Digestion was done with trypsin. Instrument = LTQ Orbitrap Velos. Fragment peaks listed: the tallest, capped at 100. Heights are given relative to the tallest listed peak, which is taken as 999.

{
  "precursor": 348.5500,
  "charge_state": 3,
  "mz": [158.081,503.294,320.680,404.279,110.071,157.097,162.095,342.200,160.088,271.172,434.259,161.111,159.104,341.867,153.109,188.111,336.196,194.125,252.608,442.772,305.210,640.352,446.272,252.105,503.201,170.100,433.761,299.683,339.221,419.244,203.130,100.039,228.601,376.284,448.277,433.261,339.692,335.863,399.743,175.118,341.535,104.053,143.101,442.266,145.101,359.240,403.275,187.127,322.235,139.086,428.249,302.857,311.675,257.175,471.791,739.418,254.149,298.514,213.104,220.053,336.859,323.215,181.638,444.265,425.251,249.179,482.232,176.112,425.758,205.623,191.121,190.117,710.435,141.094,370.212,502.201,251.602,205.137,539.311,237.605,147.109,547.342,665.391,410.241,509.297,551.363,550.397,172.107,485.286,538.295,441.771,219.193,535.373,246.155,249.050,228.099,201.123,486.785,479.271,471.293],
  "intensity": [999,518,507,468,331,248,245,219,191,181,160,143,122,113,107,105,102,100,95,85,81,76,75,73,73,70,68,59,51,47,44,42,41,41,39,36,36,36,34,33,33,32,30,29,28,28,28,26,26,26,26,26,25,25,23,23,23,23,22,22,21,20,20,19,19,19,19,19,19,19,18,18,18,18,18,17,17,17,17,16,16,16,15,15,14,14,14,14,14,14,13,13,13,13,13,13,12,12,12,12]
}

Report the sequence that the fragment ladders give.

Precursor (3+) at m/z 348.5500: neutral mass 1042.628 Da.

y ladder, read from the C-terminal end, beginning with water plus a proton (19.018):
y1 175.118: +156.100 = R
y2 246.155: +71.037 = A
y3 359.240: +113.085 = L/I
y4 446.272: +87.032 = S
y5 503.294: +57.022 = G
y6 640.352: +137.058 = H
From the final y ion to the full peptide (MH+): 403.28 = V with the terminal +304.21

The peptide in the match is [+304.2054]-VHGSLAR, at 1042.619 Da by calculation. These steps cannot tell L from I.

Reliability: 90%
Peak labels: 110.071 -> Imm-H | 175.118 -> y1 | 246.155 -> y2 | 271.172 -> b2++ | 299.683 -> b3++ | 305.210 -> tag ion | 311.675 -> y6-H2O++ | 320.680 -> y6++ | 359.240 -> y3 | 376.284 -> a1 | 399.743 -> b5++ | 404.279 -> b1 | 446.272 -> y4 | 485.286 -> y5-H2O | 503.294 -> y5 | 640.352 -> y6